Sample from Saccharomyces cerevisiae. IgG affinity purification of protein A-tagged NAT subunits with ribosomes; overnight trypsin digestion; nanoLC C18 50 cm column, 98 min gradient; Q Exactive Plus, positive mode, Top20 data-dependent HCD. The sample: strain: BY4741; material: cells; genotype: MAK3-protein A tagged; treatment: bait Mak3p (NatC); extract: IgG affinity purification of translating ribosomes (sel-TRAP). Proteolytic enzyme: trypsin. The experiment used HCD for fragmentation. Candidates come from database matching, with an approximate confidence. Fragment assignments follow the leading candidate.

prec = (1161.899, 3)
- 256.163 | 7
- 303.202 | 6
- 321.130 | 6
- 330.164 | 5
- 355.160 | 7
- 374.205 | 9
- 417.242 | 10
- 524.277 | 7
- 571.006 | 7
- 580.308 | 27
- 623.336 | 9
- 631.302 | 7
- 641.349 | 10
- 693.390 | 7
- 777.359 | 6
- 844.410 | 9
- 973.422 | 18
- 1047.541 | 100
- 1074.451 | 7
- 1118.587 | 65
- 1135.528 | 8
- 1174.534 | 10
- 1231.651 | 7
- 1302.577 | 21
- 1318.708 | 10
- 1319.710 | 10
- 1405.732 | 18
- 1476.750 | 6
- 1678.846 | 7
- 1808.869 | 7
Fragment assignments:
y3 303.202
b3 330.164
int. PQE 355.160
int. PLY 374.205
y4 417.242
y9++ 524.277
y5 580.308
b6-H2O 623.336
int. PQEIY 631.302
b6 641.349
y6 693.390
y9 1047.541
y10 1118.587
b11 1174.534
y11 1231.651
b12 1302.577
y12 1318.708
y12 isotope 1319.710
y13 1405.732
y14 1476.750
y17 1808.869
Peptide: VETPTISMEDAQPLYMSNASSLAPQEIYNVGK [0.90]
PTMs: none
Molecular formula: C151H239N37O53S2
Monoisotopic mass: 3482.6585 Da
Explained intensity: 83%
Bonds covered: 15 of 31
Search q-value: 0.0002
Taxon: Saccharomyces cerevisiae
Observed mass: 3482.675 Da
Order not shown by the fragments: V1-T3, P4-I6, S7-A11, P13-Y15, M16-N18, P24-E26, V30-K32